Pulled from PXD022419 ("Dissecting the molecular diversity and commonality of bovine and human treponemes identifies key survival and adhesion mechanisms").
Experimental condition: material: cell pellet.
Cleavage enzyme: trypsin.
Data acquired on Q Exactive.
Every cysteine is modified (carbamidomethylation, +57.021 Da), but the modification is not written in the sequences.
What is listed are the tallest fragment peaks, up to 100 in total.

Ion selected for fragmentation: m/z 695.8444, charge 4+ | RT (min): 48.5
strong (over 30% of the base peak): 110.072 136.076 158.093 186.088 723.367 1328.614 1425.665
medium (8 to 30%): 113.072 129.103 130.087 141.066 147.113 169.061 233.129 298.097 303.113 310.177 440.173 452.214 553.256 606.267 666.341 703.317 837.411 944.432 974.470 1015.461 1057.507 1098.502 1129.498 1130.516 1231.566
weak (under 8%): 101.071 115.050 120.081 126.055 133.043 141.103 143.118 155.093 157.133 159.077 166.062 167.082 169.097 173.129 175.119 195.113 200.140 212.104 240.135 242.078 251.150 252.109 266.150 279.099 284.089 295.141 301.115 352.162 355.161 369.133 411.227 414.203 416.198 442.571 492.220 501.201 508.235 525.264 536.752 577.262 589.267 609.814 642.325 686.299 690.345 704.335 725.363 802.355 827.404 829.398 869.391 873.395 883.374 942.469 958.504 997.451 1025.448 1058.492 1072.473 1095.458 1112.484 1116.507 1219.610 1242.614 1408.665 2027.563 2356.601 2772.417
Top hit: NADYIIHCAAIIPPAADHNPSQTYK (prob. 0.99)
Modified residues: only the fixed ones
Mass error: +3.5 ppm
Explained intensity: 69%
Cleavages seen: 17 of 24
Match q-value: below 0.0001
Measured neutral mass: 2779.348 Da
Identified fragments:
147.113: y1
310.177: y2
411.227: y3
723.367: y6
837.411: y7
974.470: y8
1231.566: y11
1328.614: y12
1425.665: y13
186.088: b2
301.115: b3
577.262: b5
690.345: b6
827.404: b7
414.203: b7^2+
1058.492: b9
1129.498: b10
1242.614: b11
129.103: y1-H2O
130.087: y1-NH3
1072.473: y9-NH3
1408.665: y13-NH3
704.335: y13-H2O^2+
169.061: b2-NH3
284.089: b3-NH3
1112.484: b10-NH3
158.093: a2
141.103: internal PA-CO
169.097: internal PA
195.113: internal PP
212.104: internal NP
240.135: internal PAA
251.150: internal IH
252.109: internal HN
266.150: internal PPA
279.099: internal DY
298.097: internal HC
303.113: internal CAA
355.161: internal PAAD
369.133: internal HCA
416.198: internal CAAI
440.173: internal HCAA
452.214: internal PPAAD
492.220: internal PAADH
606.267: internal PAADHN
101.071: imm Q
110.072: imm H
133.043: imm C(cam)
136.076: imm Y